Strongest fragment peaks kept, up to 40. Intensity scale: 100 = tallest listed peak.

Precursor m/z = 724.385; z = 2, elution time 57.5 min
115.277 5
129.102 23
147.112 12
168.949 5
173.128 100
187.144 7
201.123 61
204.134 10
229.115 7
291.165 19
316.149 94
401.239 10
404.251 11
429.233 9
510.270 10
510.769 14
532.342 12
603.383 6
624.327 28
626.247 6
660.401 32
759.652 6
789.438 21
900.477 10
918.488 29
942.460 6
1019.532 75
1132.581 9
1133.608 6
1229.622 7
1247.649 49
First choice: TVDITEEGAKLSGK
Assignment confidence: 99%
PTMs: none; Monoisotopic mass: 1446.7566 Da; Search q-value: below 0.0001
Peak identities:
115.277 5 ?
129.102 23 y1-H2O
147.112 12 y1
168.949 5 ?
173.128 100 a2
187.144 7 ?
201.123 61 b2
204.134 10 y2
229.115 7 int DI
291.165 19 y3
316.149 94 b3
401.239 10 a4
404.251 11 y4
429.233 9 b4
510.270 10 y10²⁺
510.769 14 ?
532.342 12 y5
603.383 6 y6
624.327 28 y12²⁺
626.247 6 ?
660.401 32 y7
759.652 6 ?
789.438 21 y8
900.477 10 y9-H2O
918.488 29 y9
942.460 6 ?
1019.532 75 y10
1132.581 9 ?
1133.608 6 ?
1229.622 7 y12-H2O
1247.649 49 y12

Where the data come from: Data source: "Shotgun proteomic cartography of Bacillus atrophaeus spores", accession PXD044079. Origin (species): Bacillus atrophaeus ATCC 9372. The sample: strain: ATCC 9372; material: spores; extract: SDS-PAGE single band, trypsin digest. The protease here was trypsin. Acquisition instrument: Q Exactive HF.